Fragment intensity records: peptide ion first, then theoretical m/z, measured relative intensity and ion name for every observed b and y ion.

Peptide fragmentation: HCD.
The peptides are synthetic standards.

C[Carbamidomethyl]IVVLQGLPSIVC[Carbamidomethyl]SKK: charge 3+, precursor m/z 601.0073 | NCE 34
> Masse 147.1128, Int. 19 y1
> Masse 274.1220, Int. 26 b2
> Masse 275.2078, Int. 2 y2
> Masse 311.1731, Int. 2 y5^2
> Masse 362.2398, Int. 3 y3
> Masse 373.1904, Int. 26 b3
> Masse 411.2311, Int. 2 y7^2
> Masse 459.7575, Int. 39 y8^2
> Masse 472.2588, Int. 22 b4
> Masse 516.2995, Int. 2 y9^2
> Masse 522.2704, Int. 16 y4
> Masse 585.3429, Int. 15 b5
> Masse 608.8395, Int. 4 y11^2
> Masse 621.3389, Int. 17 y5
> Masse 665.3816, Int. 5 y12^2
> Masse 734.4229, Int. 9 y6
> Masse 764.4500, Int. 4 y14^2
> Masse 770.4229, Int. 20 b7
> Masse 821.4550, Int. 21 y7
> Masse 918.5077, Int. 100 y8
> Masse 1031.5918, Int. 5 y9
> Masse 1088.6133, Int. 16 y10
> Masse 1216.6719, Int. 3 y11
> Masse 1329.7559, Int. 2 y12

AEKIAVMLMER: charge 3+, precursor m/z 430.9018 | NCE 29
> Masse 175.1190, Int. 29 y1
> Masse 201.0870, Int. 5 b2
> Masse 274.6467, Int. 4 y4^2
> Masse 304.1616, Int. 19 y2
> Masse 329.1819, Int. 5 b3
> Masse 340.1669, Int. 1 y5^2
> Masse 435.2020, Int. 100 y3
> Masse 442.2660, Int. 7 b4
> Masse 513.3031, Int. 27 b5
> Masse 548.2861, Int. 100 y4
> Masse 612.3715, Int. 38 b6
> Masse 679.3266, Int. 45 y5
> Masse 743.4120, Int. 12 b7
> Masse 778.3950, Int. 4 y6
> Masse 849.4321, Int. 5 y7
> Masse 962.5162, Int. 2 y8

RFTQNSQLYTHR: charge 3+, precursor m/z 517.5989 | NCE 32
> Masse 156.5926, Int. 2 y2^2
> Masse 175.1190, Int. 19 y1
> Masse 207.1164, Int. 4 y3^2
> Masse 267.1452, Int. 3 b4^2
> Masse 288.6481, Int. 10 y4^2
> Masse 304.1768, Int. 10 b2
> Masse 312.1779, Int. 13 y2
> Masse 324.1666, Int. 9 b5^2
> Masse 345.1901, Int. 7 y5^2
> Masse 367.6826, Int. 28 b6^2
> Masse 405.2245, Int. 17 b3
> Masse 413.2256, Int. 44 y3
> Masse 431.7119, Int. 2 b7^2
> Masse 452.7354, Int. 3 y7^2
> Masse 488.2540, Int. 2 b8^2
> Masse 509.7569, Int. 1 y8^2
> Masse 533.2831, Int. 45 b4
> Masse 576.2889, Int. 100 y4
> Masse 647.3260, Int. 40 b5
> Masse 689.3729, Int. 74 y5
> Masse 734.3580, Int. 22 b6
> Masse 817.4315, Int. 20 y6
> Masse 862.4166, Int. 34 b7
> Masse 904.4636, Int. 7 y7
> Masse 975.5007, Int. 8 b8
> Masse 1018.5065, Int. 3 y8

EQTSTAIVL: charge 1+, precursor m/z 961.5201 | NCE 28
> Masse 231.1703, Int. 9 y2
> Masse 258.1085, Int. 32 b2
> Masse 344.2544, Int. 1 y3
> Masse 359.1561, Int. 25 b3
> Masse 446.1881, Int. 7 b4
> Masse 547.2358, Int. 15 b5
> Masse 618.2729, Int. 100 b6
> Masse 731.3570, Int. 66 b7
> Masse 830.4254, Int. 24 b8

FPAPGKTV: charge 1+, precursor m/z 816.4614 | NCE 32
> Masse 219.1339, Int. 2 y2
> Masse 245.1284, Int. 15 b2
> Masse 316.1656, Int. 7 b3
> Masse 347.2289, Int. 9 y3
> Masse 404.2504, Int. 7 y4
> Masse 413.2183, Int. 5 b4
> Masse 470.2398, Int. 3 b5
> Masse 501.3031, Int. 100 y5
> Masse 572.3402, Int. 12 y6
> Masse 598.3348, Int. 13 b6
> Masse 669.3930, Int. 12 y7
> Masse 699.3824, Int. 4 b7